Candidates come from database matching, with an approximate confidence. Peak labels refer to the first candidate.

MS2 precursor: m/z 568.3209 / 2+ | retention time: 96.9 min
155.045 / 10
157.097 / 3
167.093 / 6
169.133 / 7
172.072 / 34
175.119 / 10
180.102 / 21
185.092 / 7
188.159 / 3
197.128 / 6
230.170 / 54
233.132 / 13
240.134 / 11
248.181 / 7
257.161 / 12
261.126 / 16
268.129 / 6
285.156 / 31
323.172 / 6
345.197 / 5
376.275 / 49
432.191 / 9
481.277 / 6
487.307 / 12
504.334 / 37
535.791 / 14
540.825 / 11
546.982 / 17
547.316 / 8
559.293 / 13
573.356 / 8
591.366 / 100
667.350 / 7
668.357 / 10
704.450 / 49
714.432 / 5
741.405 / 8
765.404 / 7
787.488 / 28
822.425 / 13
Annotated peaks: 155.045: b2-NH3+, 172.072: b2+, 230.170: cleaved tag, 233.132: int. IM[Oxidation]-CO, 257.161: a3+, 261.126: int. IM[Oxidation], 268.129: b3-NH3+, 285.156: b3+, 376.275: y1+, 432.191: b4+, 481.277: b5-CH4SO+, 487.307: y2-NH3+, 504.334: y2+, 573.356: y3-H2O+, 591.366: y3+, 704.450: y4+, 787.488: y5-CH4SO+
Hits: {"GNIM[Oxidation]LSQK[TMT6plex]": 0.99}
Modifications: oxidation on M4 and a TMT 6/10/11-plex tag on K8
Chemical formula: C45[13C]4H87N12[15N]O15S
Monoisotopic mass: 1134.6270 Da
Protein's organism: Homo sapiens
Precursor neutral mass: 1134.627 Da

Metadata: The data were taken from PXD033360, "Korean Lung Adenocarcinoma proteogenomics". Sample from Homo sapiens. Sample conditions: material: lung tissue; clinical group: never-smoker lung adenocarcinoma without EGFR or ALK alteration; extract: tryptic peptides, high-pH reversed-phase fraction, global proteome; fraction: 15. Protease: trypsin. Tandem mass spectra were obtained on Q Exactive by means of HCD fragmentation.